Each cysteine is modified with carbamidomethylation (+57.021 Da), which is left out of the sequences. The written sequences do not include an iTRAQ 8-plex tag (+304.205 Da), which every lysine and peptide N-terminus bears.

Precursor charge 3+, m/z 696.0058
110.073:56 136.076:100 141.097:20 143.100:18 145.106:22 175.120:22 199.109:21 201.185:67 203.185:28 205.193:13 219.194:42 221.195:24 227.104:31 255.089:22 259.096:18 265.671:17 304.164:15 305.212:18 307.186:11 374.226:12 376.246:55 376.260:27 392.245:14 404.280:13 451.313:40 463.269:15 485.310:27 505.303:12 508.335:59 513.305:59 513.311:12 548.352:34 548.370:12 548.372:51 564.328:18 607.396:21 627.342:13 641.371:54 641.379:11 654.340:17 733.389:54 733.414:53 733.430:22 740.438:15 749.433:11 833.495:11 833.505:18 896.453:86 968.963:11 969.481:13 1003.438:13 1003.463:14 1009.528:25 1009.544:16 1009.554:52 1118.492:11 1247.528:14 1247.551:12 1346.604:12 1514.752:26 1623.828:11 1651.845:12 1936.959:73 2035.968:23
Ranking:
  AHQVVEDGYEFFANR, very high
Mods: only the fixed ones
Calculated monoisotopic mass: 2085.0223 Da
Measured neutral mass: 2084.996 Da
Order not shown by the fragments: G8-E10, F11-N14
Annotation:
mz,ion
110.07,immonium H
136.08,immonium Y
175.12,y1
305.21,whole tag
376.25,b1
485.31,a2
513.31,b2
641.37,b3
654.34,y5
740.44,b4
1003.46,y8
1118.49,y9
1247.53,y10
1346.60,y11

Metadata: The specimen is from Arachis hypogaea. Sample details: run type: fraction series; material: shell; extract: high-pH reversed-phase peptide fraction; itraq channels: mixed treatment conditions. The proteins were cleaved with trypsin. Data were collected on TripleTOF 5600.